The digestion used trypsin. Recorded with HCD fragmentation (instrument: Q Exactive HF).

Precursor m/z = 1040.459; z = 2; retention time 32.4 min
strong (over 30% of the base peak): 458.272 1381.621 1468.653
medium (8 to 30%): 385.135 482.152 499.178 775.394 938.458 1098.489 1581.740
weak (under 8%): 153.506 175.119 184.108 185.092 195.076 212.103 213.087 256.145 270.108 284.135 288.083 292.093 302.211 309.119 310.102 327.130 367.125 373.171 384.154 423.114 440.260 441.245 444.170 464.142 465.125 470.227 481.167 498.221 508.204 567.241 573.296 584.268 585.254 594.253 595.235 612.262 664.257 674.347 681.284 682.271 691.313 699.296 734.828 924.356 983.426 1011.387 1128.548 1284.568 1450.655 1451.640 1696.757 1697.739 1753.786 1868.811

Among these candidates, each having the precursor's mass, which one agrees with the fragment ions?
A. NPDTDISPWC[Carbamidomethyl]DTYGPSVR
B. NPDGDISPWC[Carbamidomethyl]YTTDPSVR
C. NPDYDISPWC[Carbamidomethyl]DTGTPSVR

B, that is, NPDGDISPWC[Carbamidomethyl]YTTDPSVR. In terms of matched b and y ions, the counts are 7 for A, 22 for B and 7 for C.

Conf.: high, 99%
Explained peaks:
175.119  y_1
458.272  y_4
573.296  y_5
674.347  y_6
775.394  y_7
938.458  y_8
1098.489  y_9
1284.568  y_10
1381.621  y_11
691.313  y_11^2+
1468.653  y_12
734.828  y_12^2+
1581.740  y_13
1696.757  y_14
1753.786  y_15
1868.811  y_16
212.103  b_2
327.130  b_3
384.154  b_4
499.178  b_5
612.262  b_6
699.296  b_7
440.260  y_4-18
441.245  y_4-17
195.076  b_2-17
309.119  b_3-18
310.102  b_3-17
367.125  b_4-17
481.167  b_5-18
482.152  b_5-17
594.253  b_6-18
595.235  b_6-17
681.284  b_7-18
682.271  b_7-17
184.108  a_2
584.268  a_6
185.092  internal SP
213.087  internal PD
270.108  internal PDG
288.083  internal DGD
373.171  internal GDIS
385.135  internal PDGD
444.170  internal PWC[Carbamidomethyl]
498.221  internal PDGDI
585.254  internal PDGDIS